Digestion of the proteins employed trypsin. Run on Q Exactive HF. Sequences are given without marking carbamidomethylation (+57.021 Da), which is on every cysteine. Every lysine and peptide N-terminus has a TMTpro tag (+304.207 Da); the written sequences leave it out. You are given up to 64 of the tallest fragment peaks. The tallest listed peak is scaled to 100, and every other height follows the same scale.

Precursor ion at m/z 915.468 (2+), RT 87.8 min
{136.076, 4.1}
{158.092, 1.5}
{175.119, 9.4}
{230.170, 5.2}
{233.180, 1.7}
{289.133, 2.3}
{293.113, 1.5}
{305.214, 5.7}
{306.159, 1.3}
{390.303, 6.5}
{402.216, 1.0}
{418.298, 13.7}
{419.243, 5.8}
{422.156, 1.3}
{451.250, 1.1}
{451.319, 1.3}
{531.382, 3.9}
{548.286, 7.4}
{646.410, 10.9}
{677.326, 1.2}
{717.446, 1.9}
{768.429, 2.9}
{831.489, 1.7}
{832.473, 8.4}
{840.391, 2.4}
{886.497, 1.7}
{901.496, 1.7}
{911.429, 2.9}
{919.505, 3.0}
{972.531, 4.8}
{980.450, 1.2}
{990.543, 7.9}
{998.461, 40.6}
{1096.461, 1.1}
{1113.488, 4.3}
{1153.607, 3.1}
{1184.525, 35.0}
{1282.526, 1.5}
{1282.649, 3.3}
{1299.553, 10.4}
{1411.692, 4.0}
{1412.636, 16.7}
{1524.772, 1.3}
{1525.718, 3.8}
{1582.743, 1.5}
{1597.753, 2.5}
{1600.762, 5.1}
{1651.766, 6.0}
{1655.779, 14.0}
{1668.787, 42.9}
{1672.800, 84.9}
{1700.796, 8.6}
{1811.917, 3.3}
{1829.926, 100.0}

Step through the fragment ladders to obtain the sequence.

The precursor sits at m/z 915.468 with charge 2+, so the neutral mass is 1828.921 Da.

y ions: C-terminus first, starting mass water plus a proton (19.018):
y1 175.119: +156.101 = R
y2 306.159: +131.040 = M
y3 419.243: +113.084 = L/I
y4 548.286: +129.043 = E
y5 677.326: +129.040 = E
y6 840.391: +163.065 = Y
y7 911.429: +71.038 = A
y8 998.461: +87.032 = S
y9 1113.488: +115.027 = D
y10 1184.525: +71.037 = A
y11 1299.553: +115.028 = D
y12 1412.636: +113.083 = L/I
The gap from the last y ion to the whole peptide (MH+) is 417.29, which corresponds to L/I with the terminal +304.21

b series, read from the N-terminus, starting from a proton (1.007):
b1 418.298: +417.291 = L/I with the terminal +304.21
b2 531.382: +113.084 = L/I
b3 646.410: +115.028 = D
b4 717.446: +71.036 = A
b5 832.473: +115.027 = D
b6 919.505: +87.032 = S
b7 990.543: +71.038 = A
b8 1153.607: +163.064 = Y
b9 1282.649: +129.042 = E
b10 1411.692: +129.043 = E
b11 1524.772: +113.080 = L/I
How far from the last b ion to MH+ minus water? 287.15 = a gap that may be M + R, or T + W (this step gives no order)

Result: LLDADSAYEELMR, 1828.920 Da (calculated). Caveat: nothing in these steps tells L from I.

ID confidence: confident, 99%
Labelled peaks: 136.076: Imm-Y; 158.092: y1-NH3; 175.119: y1; 289.133: y2-NH3; 293.113: internal YE; 305.214: intact tag; 306.159: y2; 390.303: a1; 402.216: y3-NH3; 418.298: b1; 419.243: y3; 422.156: internal YEE; 531.382: b2; 548.286: y4; 646.410: b3; 677.326: y5; 717.446: b4; 832.473: b5; 840.391: y6; 901.496: b6-H2O; 911.429: y7; 919.505: b6; 972.531: b7-H2O; 980.450: y8-H2O; 990.543: b7; 998.461: y8; 1096.461: y9-NH3; 1113.488: y9; 1153.607: b8; 1184.525: y10; 1282.526: y11-NH3; 1282.649: b9; 1299.553: y11; 1411.692: b10; 1412.636: y12; 1524.772: b11; 1829.926: precursor